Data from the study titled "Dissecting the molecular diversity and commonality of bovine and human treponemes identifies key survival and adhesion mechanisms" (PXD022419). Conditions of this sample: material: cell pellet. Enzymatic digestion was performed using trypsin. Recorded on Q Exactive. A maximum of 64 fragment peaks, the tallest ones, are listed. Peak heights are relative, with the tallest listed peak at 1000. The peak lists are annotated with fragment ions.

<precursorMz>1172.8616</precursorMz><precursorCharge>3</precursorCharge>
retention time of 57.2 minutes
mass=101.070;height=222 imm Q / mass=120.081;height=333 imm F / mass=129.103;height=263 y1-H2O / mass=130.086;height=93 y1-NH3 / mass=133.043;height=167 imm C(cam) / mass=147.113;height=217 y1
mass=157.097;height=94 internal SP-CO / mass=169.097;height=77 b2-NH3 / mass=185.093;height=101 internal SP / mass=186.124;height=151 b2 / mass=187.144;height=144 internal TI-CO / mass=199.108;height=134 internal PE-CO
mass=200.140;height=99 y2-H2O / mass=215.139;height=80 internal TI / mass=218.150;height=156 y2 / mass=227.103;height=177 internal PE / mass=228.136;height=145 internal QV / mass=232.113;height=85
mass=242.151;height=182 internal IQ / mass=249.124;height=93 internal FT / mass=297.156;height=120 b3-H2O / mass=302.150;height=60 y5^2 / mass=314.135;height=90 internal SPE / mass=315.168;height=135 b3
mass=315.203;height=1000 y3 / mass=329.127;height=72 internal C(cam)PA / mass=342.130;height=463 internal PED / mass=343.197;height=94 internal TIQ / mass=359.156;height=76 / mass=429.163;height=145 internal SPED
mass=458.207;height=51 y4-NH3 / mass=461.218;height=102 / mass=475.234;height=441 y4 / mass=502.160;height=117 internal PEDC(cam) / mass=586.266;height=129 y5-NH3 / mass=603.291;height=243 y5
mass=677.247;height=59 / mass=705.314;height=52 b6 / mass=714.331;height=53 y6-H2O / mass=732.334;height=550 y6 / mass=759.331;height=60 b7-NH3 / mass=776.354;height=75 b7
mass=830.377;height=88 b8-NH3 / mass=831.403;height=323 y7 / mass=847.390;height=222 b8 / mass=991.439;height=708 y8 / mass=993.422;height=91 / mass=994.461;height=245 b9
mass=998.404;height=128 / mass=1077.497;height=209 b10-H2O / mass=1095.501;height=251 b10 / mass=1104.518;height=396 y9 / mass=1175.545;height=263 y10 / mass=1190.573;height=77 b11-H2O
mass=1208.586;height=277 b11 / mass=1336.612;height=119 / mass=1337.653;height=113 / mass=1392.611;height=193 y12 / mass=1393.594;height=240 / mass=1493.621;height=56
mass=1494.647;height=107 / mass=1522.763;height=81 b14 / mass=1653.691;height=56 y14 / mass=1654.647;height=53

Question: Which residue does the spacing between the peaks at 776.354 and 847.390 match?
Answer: The residue matching the gap of 71.036 is alanine (A), residue mass 71.037.

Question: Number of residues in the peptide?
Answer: Residue count: 31.

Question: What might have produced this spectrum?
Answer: {"GKEFENAAFTIQVSPEDC(cam)TGC(cam)ALC(cam)VEQC(cam)PAK": "99%"}

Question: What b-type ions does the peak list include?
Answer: b2, b3, b6, b7, b8, b9, b10, b11 and b14.

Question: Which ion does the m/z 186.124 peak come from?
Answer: m/z 186.124 is identified as b2, representing the first 2 residues (GK), charge 1+.

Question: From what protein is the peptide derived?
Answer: Putative 2-oxoacid-flavodoxin fused oxidoreductase:conserved protein 4Fe-4S cluster binding protein (ydbK, A0A0B7GX55, Treponema phagedenis), residues 735 to 765; the same sequence is also encoded elsewhere (other genes: 1).

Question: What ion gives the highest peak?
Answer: Ion y3 is the peak at m/z 315.203: the last 3 residues (PAK), charge 1+.